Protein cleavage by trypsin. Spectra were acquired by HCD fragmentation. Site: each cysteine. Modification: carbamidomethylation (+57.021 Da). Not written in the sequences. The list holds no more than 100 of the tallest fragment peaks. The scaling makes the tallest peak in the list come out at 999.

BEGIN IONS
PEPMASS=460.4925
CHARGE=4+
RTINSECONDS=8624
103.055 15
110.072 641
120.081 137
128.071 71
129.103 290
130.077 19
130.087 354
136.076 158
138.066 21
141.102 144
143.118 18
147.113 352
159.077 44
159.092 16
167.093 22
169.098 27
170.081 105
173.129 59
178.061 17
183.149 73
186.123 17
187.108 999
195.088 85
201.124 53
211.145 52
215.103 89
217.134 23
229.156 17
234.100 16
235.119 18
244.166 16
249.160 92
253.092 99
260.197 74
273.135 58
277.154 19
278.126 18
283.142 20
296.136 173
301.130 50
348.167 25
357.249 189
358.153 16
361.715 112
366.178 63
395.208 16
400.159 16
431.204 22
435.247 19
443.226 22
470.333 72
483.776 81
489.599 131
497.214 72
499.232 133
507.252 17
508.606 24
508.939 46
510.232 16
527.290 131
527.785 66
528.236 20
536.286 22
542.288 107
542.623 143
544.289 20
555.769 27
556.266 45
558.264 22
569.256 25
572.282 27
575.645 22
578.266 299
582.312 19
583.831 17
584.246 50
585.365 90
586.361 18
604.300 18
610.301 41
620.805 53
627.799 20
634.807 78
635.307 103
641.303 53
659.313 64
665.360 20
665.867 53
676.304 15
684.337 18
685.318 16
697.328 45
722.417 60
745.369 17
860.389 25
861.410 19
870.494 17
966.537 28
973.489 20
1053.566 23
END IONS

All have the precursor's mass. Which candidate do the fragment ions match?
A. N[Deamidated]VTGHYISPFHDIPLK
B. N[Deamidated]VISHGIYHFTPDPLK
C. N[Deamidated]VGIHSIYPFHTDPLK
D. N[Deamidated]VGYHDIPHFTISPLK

N[Deamidated]VTGHYISPFHDIPLK, option A. Tally of matched b and y ions: 21 for A, 7 for B, 7 for C and 5 for D.

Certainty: high
Annotated peaks:
m/z 147.113: y1
m/z 260.197: y2
m/z 357.249: y3
m/z 470.333: y4
m/z 585.365: y5
m/z 722.417: y6
m/z 361.715: y6 2+
m/z 435.247: y7 2+
m/z 966.537: y8
m/z 483.776: y8 2+
m/z 1053.566: y9
m/z 527.290: y9 2+
m/z 583.831: y10 2+
m/z 665.360: y11 2+
m/z 489.599: y12 3+
m/z 508.606: y13 3+
m/z 542.288: y14 3+
m/z 215.103: b2
m/z 510.232: b5
m/z 627.799: b11 2+
m/z 685.318: b12 2+
m/z 129.103: y1-H2O
m/z 130.087: y1-NH3
m/z 676.304: b12-H2O 2+
m/z 187.108: a2
m/z 159.077: internal TG
m/z 167.093: internal GH-CO
m/z 173.129: internal VT-CO
m/z 183.149: internal IP-CO
m/z 195.088: internal GH
m/z 201.124: internal VT
m/z 211.145: internal IP
m/z 249.160: internal YI-CO
m/z 253.092: internal HD
m/z 273.135: internal HY-CO
m/z 277.154: internal YI
m/z 278.126: internal TGH-H2O
m/z 296.136: internal TGH
m/z 301.130: internal HY
m/z 358.153: internal GHY
m/z 366.178: internal HDI
m/z 400.159: internal FHD
m/z 497.214: internal PFHD
m/z 610.301: internal PFHDI
m/z 110.072: Imm-H
m/z 120.081: Imm-F
m/z 136.076: Imm-Y
m/z 542.623: y14 3+ isotope